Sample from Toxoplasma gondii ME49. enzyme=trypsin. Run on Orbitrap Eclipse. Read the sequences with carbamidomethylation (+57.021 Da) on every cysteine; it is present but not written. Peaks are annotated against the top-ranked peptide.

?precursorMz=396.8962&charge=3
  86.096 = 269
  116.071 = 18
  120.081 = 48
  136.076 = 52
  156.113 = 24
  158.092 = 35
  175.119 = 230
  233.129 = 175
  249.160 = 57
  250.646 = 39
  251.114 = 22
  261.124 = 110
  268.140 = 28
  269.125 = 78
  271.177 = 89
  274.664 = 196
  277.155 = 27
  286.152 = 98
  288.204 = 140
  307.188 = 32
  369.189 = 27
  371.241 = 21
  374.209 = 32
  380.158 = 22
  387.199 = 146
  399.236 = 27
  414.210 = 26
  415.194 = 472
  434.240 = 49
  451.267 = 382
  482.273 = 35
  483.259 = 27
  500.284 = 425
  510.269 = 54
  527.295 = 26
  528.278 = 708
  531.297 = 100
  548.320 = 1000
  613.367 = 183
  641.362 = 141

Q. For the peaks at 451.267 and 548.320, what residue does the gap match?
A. Gap 97.053: proline (P), residue mass 97.053.

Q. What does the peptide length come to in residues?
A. A total of 9 residues.

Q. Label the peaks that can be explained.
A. 175.119 [y1 +R] | 288.204 [y2 +L] | 451.267 [y3 +Y] | 548.320 [y4 +P] | 274.664 [y4 2+] | 286.152 [b2 +ER] | 415.194 [b3 +E] | 528.278 [b4 +L] | 641.362 [b5 +L] | 158.092 [y1-NH3] | 271.177 [y2-NH3] | 434.240 [y3-NH3] | 531.297 [y4-NH3] | 268.140 [b2-H2O] | 269.125 [b2-NH3] | 510.269 [b4-H2O] | 387.199 [a3] | 500.284 [a4] | 613.367 [a5] | 233.129 [PY-CO internal] | 249.160 [YL-CO internal] | 261.124 [PY internal] | 277.155 [YL internal] | 374.209 [LPY internal] | 399.236 [REL internal] | 86.096 [Imm-L/I] | 136.076 [Imm-Y]

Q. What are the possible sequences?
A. ERELLPYLR (99%)

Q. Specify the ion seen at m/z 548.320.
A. Ion y4 is the peak at m/z 548.320: the last 4 residues (PYLR), charge 1+.

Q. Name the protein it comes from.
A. Endonuclease/exonuclease/phosphatase family protein (TGME49_249030, A0A125YSS0), residues 114 to 122.

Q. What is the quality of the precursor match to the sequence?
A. The deviation from the calculated m/z of 396.8960 is +0.4 ppm.

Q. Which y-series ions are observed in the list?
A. y1, y2, y3 and y4.